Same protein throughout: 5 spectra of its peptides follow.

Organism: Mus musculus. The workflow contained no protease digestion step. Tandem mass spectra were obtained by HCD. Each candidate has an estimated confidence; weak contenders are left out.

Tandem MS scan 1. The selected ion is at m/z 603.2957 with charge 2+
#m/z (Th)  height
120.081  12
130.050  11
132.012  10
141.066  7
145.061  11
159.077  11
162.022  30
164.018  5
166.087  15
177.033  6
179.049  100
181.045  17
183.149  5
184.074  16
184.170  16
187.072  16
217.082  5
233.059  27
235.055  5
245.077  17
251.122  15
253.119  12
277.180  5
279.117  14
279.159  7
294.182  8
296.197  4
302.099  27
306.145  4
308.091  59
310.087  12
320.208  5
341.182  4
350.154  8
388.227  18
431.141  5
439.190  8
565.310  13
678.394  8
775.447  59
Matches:
1) ADDEPLGRVSF | firm, 99%
Ion assignments: F immonium at 120.081; a2 at 159.077; y1 at 166.087; b2 at 187.072; y2 at 253.119; b3 at 302.099; y7++ at 388.227; b4 at 431.141; y5 at 565.310; y6 at 678.394; y7 at 775.447

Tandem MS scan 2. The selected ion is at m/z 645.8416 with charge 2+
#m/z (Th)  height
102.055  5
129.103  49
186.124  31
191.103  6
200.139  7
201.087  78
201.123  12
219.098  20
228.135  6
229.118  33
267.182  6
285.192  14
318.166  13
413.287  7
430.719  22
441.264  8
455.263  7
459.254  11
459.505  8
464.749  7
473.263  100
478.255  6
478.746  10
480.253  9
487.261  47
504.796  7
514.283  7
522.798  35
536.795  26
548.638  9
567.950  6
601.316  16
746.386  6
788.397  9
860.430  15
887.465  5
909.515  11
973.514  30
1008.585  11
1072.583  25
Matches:
1) GKVKEGM(ox)NIVEA | firm, 99%
Ion assignments: E immonium at 102.055; b2 at 186.124; internal-NI-CO at 200.139; y2-H2O at 201.087; internal-VE-CO at 201.123; y2 at 219.098; internal-NI at 228.135; internal-VE at 229.118; b3-H2O at 267.182; b3 at 285.192; y3 at 318.166; b4 at 413.287; b8++ at 430.719; b9-H2O++ at 478.255; b9-NH3++ at 478.746; b9++ at 487.261; b10++ at 536.795; b11++ at 601.316; b7 at 746.386; b8 at 860.430; b9-CH4SO at 909.515; b9 at 973.514; b10-CH4SO at 1008.585; b10 at 1072.583

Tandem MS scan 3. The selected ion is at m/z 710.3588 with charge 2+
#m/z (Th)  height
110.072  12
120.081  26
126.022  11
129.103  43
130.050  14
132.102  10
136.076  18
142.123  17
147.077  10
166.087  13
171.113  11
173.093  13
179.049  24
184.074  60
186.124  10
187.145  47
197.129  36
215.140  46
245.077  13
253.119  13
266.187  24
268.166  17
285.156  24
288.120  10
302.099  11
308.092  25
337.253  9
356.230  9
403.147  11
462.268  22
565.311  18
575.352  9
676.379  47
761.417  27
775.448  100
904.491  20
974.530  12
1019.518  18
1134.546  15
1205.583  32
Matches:
1) ITADDEPLGRVSF | firm, 99%
Ion assignments: F immonium at 120.081; y1 at 166.087; internal-LG at 171.113; internal-TA at 173.093; a2 at 187.145; b2-H2O at 197.129; b2 at 215.140; internal-DE at 245.077; y2 at 253.119; b3-H2O at 268.166; internal-TAD at 288.120; internal-ADD at 302.099; internal-TADD at 403.147; y5 at 565.311; y7 at 775.448; y8 at 904.491; y9 at 1019.518; y10 at 1134.546; y11 at 1205.583

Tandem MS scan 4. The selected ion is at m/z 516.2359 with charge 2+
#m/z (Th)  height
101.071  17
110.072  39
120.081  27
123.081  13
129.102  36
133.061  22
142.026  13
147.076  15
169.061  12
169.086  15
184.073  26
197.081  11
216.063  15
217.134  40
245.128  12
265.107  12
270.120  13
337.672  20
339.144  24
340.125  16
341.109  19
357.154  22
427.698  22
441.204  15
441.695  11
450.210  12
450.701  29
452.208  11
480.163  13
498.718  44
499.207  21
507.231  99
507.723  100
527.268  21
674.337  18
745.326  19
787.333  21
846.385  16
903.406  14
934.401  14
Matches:
1) QGGDFTRHN | firm, 99%
Ion assignments: a1 at 101.071; H immonium at 110.072; F immonium at 120.081; y1 at 133.061; b2-NH3 at 169.061; y2 at 270.120; y5++ at 337.672; b4-H2O at 340.125; b4-NH3 at 341.109; b8-H2O++ at 441.204; b8-NH3++ at 441.695; b8++ at 450.210; y8++ at 452.208; precursor-H2O++ at 507.231; precursor-NH3++ at 507.723; y4 at 527.268; y5 at 674.337; b7-NH3 at 745.326; y7 at 846.385; y8 at 903.406

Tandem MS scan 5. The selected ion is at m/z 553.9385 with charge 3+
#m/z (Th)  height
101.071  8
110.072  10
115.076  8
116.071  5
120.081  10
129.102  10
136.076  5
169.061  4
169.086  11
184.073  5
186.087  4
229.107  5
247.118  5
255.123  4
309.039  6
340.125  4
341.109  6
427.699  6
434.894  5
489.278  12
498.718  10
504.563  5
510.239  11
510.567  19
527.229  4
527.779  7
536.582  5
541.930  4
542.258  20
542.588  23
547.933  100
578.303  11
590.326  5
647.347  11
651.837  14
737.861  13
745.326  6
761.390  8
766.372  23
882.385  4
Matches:
1) QGGDFTRHNGTGGRSI | firm, 99%
Ion assignments: a1 at 101.071; H immonium at 110.072; F immonium at 120.081; b2-NH3 at 169.061; b2 at 186.087; b4-H2O at 340.125; b4-NH3 at 341.109; y5 at 489.278; b9-NH3++ at 498.718; b10-NH3++ at 527.229; y10++ at 527.779; precursor-H2O+++ at 547.933; y11++ at 578.303; y6 at 590.326; y7 at 647.347; y12++ at 651.837; y14++ at 737.861; b7-NH3 at 745.326; y8 at 761.390; y15++ at 766.372; b8-NH3 at 882.385

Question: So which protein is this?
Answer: Peptidyl-prolyl cis-trans isomerase A (Ppia, P17742).

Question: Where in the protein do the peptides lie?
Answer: ITADDEPLGRVSF (10-22), ADDEPLGRVSF (12-22), QGGDFTRHN (63-71), QGGDFTRHNGTGGRSI (63-78), GKVKEGMNIVEA (130-141).

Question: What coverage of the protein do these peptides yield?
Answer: Covered: 41 of 164 residues = 25%.